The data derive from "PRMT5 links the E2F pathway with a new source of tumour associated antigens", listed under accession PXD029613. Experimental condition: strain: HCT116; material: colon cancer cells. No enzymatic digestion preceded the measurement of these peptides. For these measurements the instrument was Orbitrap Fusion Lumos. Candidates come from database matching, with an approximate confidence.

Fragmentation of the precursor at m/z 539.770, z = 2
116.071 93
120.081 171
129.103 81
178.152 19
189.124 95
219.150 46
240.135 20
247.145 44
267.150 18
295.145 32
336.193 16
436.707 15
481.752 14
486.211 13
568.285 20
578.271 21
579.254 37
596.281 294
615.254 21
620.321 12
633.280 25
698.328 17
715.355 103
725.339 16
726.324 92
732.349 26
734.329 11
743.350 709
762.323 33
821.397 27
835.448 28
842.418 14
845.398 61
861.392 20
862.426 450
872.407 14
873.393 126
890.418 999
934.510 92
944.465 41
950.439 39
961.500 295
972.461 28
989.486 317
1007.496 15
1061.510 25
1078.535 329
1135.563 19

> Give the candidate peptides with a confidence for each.
KENSHFFVA (99%)

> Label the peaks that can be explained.
189.124 → y2
336.193 → y3
620.321 → y5
821.397 → y7
950.439 → y8
596.281 → b5
743.350 → b6
890.418 → b7
989.486 → b8
240.135 → b2-H2O
578.271 → b5-H2O
579.254 → b5-NH3
725.339 → b6-H2O
726.324 → b6-NH3
872.407 → b7-H2O
873.393 → b7-NH3
436.707 → b7-H2O^2+
972.461 → b8-NH3
568.285 → a5
715.355 → a6
862.426 → a7
1078.535 → precursor
219.150 → FV-CO internal
247.145 → FV internal
267.150 → FF-CO internal
295.145 → FF internal
486.211 → NSHF internal
120.081 → imm. F

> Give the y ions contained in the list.
y2, y3, y5, y7 and y8.

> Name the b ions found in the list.
b5, b6, b7 and b8.

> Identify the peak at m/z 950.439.
Assignment for m/z 950.439: y8, i.e. the last 8 residues (ENSHFFVA), charge 1+.

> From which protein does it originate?
Tubulin-specific chaperone C (TBCC, Q15814), residues 54 to 62.